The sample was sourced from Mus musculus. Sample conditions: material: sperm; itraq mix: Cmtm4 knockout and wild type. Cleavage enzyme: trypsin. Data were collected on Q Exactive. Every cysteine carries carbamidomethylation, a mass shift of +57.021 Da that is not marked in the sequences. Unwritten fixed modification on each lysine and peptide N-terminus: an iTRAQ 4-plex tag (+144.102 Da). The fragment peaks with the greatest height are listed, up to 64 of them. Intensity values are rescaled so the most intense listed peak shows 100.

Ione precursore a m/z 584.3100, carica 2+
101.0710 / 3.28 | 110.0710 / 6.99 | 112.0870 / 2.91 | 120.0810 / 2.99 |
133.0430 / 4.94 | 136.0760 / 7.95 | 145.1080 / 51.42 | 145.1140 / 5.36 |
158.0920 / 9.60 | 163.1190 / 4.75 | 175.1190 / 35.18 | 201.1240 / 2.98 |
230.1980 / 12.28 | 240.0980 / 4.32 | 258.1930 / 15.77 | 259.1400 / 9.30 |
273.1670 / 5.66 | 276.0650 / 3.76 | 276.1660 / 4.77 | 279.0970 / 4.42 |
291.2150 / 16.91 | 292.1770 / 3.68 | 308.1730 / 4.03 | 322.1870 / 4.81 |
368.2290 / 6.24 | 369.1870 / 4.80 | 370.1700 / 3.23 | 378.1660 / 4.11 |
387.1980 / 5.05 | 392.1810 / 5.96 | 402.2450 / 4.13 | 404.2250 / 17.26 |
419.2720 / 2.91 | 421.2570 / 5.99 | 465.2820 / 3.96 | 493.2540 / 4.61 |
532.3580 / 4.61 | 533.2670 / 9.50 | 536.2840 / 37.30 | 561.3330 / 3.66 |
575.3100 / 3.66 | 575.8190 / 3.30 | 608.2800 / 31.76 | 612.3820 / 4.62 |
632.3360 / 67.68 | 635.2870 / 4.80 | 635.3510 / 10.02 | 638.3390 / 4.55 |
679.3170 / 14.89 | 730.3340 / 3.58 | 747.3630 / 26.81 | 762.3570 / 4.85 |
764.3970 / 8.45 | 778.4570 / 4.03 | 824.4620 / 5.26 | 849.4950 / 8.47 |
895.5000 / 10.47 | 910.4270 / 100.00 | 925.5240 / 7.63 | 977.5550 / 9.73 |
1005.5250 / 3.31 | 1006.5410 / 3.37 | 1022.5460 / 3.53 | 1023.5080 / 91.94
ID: IYDVEQTR
Confidence: very strong
Formula: C48[13C]3H82N13[15N]O17; Precursor mass error: +0.1 ppm; Bond coverage: 7 of 7; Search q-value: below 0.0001; Taxon: Mus musculus; Observed mass: 1166.605 Da; Order taken from the database: none
Ion assignments:
y1 +R: 175.1190
y2 +T: 276.1660
y3 +Q: 404.2250
y4 +E: 533.2670
y5 +V: 632.3360
y6 +D: 747.3630
y7 +Y: 910.4270
b1 +I: 258.1930
b2 +Y: 421.2570
b3 +D: 536.2840
b4 +V: 635.3510
b5 +E: 764.3970
y1-NH3: 158.0920
y2-NH3: 259.1400
y3-NH3: 387.1980
y6-NH3: 730.3340
a1: 230.1980
parent-H2O++: 575.3100
int YD: 279.0970
int YDV: 378.1660
Q immonium: 101.0710
R-NH3 immonium: 112.0870
Y immonium: 136.0760
tag ion: 145.1080